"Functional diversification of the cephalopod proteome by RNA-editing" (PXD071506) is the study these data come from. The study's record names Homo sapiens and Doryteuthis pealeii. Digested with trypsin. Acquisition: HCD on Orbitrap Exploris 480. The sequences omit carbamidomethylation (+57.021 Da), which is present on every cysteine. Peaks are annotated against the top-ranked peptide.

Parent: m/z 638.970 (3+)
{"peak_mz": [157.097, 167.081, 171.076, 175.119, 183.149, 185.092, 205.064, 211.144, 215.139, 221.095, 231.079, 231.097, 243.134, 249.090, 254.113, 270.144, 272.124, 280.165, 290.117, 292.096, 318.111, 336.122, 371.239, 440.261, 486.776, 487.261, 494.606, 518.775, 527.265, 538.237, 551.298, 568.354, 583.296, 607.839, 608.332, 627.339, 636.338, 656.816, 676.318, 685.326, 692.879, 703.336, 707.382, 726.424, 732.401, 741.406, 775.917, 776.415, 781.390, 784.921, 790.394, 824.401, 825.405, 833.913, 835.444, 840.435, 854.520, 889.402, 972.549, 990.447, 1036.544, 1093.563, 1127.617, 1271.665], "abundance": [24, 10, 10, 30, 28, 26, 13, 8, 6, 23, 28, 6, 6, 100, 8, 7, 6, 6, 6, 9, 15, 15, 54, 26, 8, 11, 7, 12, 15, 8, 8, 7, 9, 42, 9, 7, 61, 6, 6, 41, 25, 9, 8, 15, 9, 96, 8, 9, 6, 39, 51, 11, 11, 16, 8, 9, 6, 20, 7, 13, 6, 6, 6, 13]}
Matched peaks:
175.119: y1+ +R
371.239: y3+ +PV
538.237: y4+ +S[Phospho]
824.401: y7+ +SAK
656.816: y12++
685.326: y13++ +G
790.394: y15++ +PI
527.265: y15+++
833.913: y16++ +S
249.090: b2+ +M[Oxidation]T
336.122: b3+ +S
440.261: y4-H3PO4+
568.354: y5-H3PO4+
726.424: y7-H3PO4+
854.520: y8-H3PO4+
1127.617: y11-H3PO4+
1271.665: y13-H3PO4+
636.338: y13-H3PO4++
676.318: y13-H2O++
692.879: y14-H3PO4++
741.406: y15-H3PO4++
781.390: y15-H2O++
784.921: y16-H3PO4++
835.444: y17-H3PO4++
185.092: b2-CH4SO+
231.079: b2-H2O+
272.124: b3-CH4SO+
318.111: b3-H2O+
221.095: a2+
183.149: PI-CO internal
211.144: PI internal
825.405: y7+ iso1
Shortlist:
- M[Oxidation]TSPIGSGSEKSAKS[Phospho]PVR: 99%
Molecular formula: C75H132N23O31PS; Theoretical neutral mass: 1913.8918 Da; Intensity explained: 71%; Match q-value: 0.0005; Neutral mass: 1913.888 Da